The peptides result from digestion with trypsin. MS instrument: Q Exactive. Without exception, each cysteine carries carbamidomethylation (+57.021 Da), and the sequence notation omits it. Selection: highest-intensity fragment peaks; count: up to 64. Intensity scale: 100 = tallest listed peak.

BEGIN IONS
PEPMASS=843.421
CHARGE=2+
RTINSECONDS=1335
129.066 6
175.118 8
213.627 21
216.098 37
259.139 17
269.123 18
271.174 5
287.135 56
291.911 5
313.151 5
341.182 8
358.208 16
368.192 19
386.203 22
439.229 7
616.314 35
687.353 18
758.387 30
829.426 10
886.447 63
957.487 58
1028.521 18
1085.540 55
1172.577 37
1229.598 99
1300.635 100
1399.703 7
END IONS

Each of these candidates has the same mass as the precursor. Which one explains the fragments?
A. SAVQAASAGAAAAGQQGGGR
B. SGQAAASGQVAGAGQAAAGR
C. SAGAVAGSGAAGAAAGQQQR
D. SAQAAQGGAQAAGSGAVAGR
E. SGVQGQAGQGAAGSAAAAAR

C (SAGAVAGSGAAGAAAGQQQR).

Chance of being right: 99%
Peak annotations: int(AG) (129.07), y_1 (175.12), b_3 (216.10), a_4 (259.14), b_4-H2O (269.12), b_4 (287.14), a_5 (358.21), b_5-H2O (368.19), b_5 (386.20), b_6-H2O (439.23), y_5 (616.31), y_6 (687.35), y_7 (758.39), y_8 (829.43), y_9 (886.45), y_10 (957.49), y_11 (1028.52), y_12 (1085.54), y_13 (1172.58), y_14 (1229.60), y_15 (1300.64), y_16 (1399.70)